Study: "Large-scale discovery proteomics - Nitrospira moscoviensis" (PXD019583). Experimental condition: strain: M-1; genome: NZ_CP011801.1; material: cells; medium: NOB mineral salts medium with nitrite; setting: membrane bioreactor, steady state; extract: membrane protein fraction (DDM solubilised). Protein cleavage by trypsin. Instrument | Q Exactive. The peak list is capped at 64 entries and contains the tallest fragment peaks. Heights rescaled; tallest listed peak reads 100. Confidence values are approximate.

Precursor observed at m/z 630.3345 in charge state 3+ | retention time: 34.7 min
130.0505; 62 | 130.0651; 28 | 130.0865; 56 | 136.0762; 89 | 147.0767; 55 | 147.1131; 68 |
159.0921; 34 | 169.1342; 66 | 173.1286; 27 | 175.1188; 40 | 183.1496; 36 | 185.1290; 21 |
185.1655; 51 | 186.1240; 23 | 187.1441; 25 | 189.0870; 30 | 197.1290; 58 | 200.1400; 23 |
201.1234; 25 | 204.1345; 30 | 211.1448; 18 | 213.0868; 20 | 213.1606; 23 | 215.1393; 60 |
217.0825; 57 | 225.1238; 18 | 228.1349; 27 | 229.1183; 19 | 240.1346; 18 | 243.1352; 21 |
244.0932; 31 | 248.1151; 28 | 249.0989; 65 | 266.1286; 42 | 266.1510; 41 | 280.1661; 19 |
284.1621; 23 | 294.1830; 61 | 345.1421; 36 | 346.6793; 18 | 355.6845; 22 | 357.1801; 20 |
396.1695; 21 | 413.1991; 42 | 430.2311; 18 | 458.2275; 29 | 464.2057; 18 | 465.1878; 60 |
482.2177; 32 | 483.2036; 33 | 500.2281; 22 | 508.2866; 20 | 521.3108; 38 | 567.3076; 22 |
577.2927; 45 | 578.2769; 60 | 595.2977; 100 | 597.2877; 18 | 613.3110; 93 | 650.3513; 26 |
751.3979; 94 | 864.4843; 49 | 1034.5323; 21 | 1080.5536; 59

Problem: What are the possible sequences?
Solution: QHFSIPVSELTENLFK (0.99)

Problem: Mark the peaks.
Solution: [(147.11, "y1+"), (294.18, "y2+"), (204.13, "y3++"), (521.31, "y4+"), (650.35, "y5+"), (751.40, "y6+"), (864.48, "y7+"), (1080.55, "y9+"), (266.13, "b2+"), (413.20, "b3+"), (500.23, "b4+"), (613.31, "b5+"), (355.68, "b6++"), (130.09, "y1-NH3+"), (248.12, "b2-H2O+"), (249.10, "b2-NH3+"), (396.17, "b3-NH3+"), (482.22, "b4-H2O+"), (483.20, "b4-NH3+"), (595.30, "b5-H2O+"), (346.68, "b6-H2O++"), (169.13, "internal PV-CO"), (173.13, "internal SI-CO"), (183.15, "internal IP-CO"), (187.14, "internal LT-CO"), (189.09, "internal SE-CO"), (197.13, "internal PV"), (200.14, "internal NL-CO"), (201.12, "internal SI"), (211.14, "internal IP"), (215.14, "internal LT"), (217.08, "internal SE"), (225.12, "internal EL-H2O"), (228.13, "internal NL"), (243.14, "internal EL"), (244.09, "internal EN"), (266.15, "internal PVS-H2O"), (284.16, "internal PVS"), (345.14, "internal TEN"), (357.18, "internal ENL"), (458.23, "internal LTEN")]

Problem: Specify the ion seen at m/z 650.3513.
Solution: m/z 650.3513 is assigned as y5+, that is, the last 5 residues (ENLFK), charge 1+.

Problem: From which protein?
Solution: Glutamine synthetase (glnA, A0A0K2G9R8), residues 30 to 45.